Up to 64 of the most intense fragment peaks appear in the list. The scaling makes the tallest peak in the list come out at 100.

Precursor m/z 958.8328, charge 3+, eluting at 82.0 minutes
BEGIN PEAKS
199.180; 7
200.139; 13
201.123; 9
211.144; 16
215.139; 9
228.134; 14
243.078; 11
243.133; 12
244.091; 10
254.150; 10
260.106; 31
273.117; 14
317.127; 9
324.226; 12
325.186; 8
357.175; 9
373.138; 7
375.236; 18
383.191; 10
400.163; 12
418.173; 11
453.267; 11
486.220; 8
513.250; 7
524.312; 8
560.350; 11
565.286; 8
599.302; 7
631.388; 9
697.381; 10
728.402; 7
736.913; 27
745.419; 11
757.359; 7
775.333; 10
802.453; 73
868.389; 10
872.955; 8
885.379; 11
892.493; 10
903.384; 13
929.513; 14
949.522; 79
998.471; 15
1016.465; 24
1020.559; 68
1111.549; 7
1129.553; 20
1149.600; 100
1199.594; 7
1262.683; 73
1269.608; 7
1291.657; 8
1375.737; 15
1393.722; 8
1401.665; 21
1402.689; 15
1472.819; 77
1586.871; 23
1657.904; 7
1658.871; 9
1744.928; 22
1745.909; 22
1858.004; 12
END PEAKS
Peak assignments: -
First choice: no reliable match

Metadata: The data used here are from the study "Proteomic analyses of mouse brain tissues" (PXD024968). The sample was sourced from Mus musculus. Proteolysis: trypsin. Instrument: Q Exactive HF (fragmentation by HCD).